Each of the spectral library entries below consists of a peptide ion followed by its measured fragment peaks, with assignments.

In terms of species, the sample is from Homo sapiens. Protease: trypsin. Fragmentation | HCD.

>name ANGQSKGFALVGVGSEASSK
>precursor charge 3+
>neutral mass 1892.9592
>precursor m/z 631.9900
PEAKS
(1131.603,0.05); (1130.578,0.09); (987.502,0.16); (974.507,0.29) [b10]
(957.485,0.09) [b10-NH3]; (920.469,0.21) [y10]; (861.420,0.28) [b9]; (858.458,0.09)
(844.394,0.10) [b9-NH3]; (821.400,1.00) [y9]; (803.391,0.06) [y9-H2O]; (790.390,0.04) [b8]
(764.377,0.19) [y8]; (730.403,0.08); (665.310,0.72) [y7]; (647.302,0.05) [y7-H2O]
(608.288,0.14) [y6]; (604.348,0.07); (544.320,0.05); (521.256,0.05) [y5]
(487.756,0.04) [b10 2+]; (478.752,0.04) [b10-H2O 2+]; (473.757,0.05); (465.245,0.04)
(431.210,0.06) [b9 2+]; (416.262,0.05); (407.155,0.04); (392.214,0.09) [y4]
(321.178,0.09) [y3]; (278.113,0.06); (250.119,0.13); (234.145,0.04) [y2]
(186.088,0.07) [b2]; (185.165,0.04); (175.119,0.04); (157.097,0.05) [int. VG]
(136.076,0.05); (133.086,0.04); (129.102,0.12) [y1-H2O]; (120.081,0.05) [immonium F]
$$$$
Probability: 90%

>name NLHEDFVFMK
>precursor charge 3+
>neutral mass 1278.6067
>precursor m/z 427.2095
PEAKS
(756.328,0.23) [b6]; (728.337,0.16) [a6]; (609.261,0.36) [b5]; (575.207,0.13)
(529.198,0.08); (524.286,0.13) [y4]; (505.199,0.15); (465.965,0.10)
(455.965,0.08); (425.219,0.61) [y3]; (386.968,0.08); (382.135,0.31) [int. HED]
(365.192,0.13) [b3]; (339.601,0.07); (332.158,0.07); (331.139,0.08)
(324.862,0.07); (319.265,0.06); (278.154,0.50) [y2]; (273.829,0.06)
(267.108,0.07) [int. HE]; (251.120,0.33); (247.145,0.08) [int. FV]; (223.904,0.05)
(219.149,0.08) [int. FV-CO]; (214.143,0.06); (213.160,0.24); (213.115,0.05) [y3 2+]
(207.538,0.06); (203.117,0.30); (199.957,0.05); (192.603,0.05)
(163.822,0.05); (147.112,0.56) [y1]; (145.032,0.06); (130.086,0.23) [y1-NH3]
(129.102,0.26) [y1-H2O]; (120.087,0.06); (120.081,1.00) [immonium F]; (110.072,0.31) [immonium H]
$$$$
Probability: 99%